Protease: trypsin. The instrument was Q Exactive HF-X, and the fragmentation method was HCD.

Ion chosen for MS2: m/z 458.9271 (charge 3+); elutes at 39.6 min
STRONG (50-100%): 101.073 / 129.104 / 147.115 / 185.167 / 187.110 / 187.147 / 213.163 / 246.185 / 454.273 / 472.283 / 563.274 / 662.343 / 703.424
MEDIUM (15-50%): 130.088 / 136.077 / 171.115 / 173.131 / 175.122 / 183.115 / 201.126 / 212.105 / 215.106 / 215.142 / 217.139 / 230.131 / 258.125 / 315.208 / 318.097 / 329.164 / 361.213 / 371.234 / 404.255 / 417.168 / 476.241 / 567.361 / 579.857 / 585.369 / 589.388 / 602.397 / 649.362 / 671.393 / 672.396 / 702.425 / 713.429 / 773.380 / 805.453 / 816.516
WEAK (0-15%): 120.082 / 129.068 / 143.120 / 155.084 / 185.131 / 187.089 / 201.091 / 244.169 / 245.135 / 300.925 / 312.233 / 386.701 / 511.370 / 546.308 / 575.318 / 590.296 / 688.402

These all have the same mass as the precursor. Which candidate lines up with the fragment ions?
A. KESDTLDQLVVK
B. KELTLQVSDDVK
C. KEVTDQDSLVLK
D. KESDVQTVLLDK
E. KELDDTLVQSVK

B, namely KELTLQVSDDVK. b and y ions matched to peaks: 3 for A, 10 for B, 1 for C, 1 for D and 3 for E.

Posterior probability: 99%
Peak annotations:
y1: 147.115
y2: 246.185
y3: 361.213
y4: 476.241
y5: 563.274
y6: 662.343
b3: 371.234
b4: 472.283
b5: 585.369
b6: 713.429
y1-H2O: 129.104
y1-NH3: 130.088
y7-NH3: 773.380
y7-H2O++: 386.701
b4-H2O: 454.273
b5-H2O: 567.361
internal SDD: 318.097
internal VSDD: 417.168
Imm-Q: 101.073